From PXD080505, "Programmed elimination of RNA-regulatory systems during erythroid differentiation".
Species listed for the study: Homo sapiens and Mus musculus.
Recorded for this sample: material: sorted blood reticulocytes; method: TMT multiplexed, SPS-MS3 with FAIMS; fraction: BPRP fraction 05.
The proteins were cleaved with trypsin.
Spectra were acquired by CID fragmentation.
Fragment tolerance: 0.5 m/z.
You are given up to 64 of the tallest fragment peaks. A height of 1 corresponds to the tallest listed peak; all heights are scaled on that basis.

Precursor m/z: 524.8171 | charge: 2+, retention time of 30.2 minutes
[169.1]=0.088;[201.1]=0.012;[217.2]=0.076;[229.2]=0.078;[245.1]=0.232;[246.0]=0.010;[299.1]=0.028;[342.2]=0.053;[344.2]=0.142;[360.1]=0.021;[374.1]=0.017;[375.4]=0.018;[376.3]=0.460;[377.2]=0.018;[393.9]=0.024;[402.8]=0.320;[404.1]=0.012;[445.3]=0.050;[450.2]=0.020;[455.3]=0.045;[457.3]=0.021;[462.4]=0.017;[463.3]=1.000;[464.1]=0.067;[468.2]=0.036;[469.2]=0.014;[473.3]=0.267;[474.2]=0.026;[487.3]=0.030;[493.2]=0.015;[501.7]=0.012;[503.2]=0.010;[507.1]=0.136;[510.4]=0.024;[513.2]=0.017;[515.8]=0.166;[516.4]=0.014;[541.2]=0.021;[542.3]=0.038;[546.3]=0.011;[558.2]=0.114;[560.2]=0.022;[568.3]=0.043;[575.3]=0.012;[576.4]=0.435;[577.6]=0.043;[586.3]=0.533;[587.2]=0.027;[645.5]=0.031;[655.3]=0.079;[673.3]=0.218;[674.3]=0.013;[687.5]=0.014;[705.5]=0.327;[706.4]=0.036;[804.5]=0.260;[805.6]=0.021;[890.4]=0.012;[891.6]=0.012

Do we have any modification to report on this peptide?
Yes; a TMT 6/10/11-plex tag on K7.

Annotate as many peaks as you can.
217.2 -> a2; 245.1 -> b2; 344.2 -> b3; 376.3 -> y1; 377.2 -> y1 13C; 402.8 -> y5^2; 455.3 -> b4-H2O; 463.3 -> y2; 464.1 -> y2 13C; 468.2 -> y6^2; 473.3 -> b4; 474.2 -> b4 13C; 515.8 -> precursor-H2O^2; 558.2 -> a5 or y3-H2O; 568.3 -> b5-H2O; 576.4 -> y3; 577.6 -> y3 13C; 586.3 -> b5; 587.2 -> b5 13C; 655.3 -> b6-H2O; 673.3 -> b6; 674.3 -> b6 13C; 705.5 -> y4; 706.4 -> y4 13C; 804.5 -> y5; 805.6 -> y5 13C

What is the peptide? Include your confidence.
1. LMVELSK[TMT6plex] (confidence 0.99)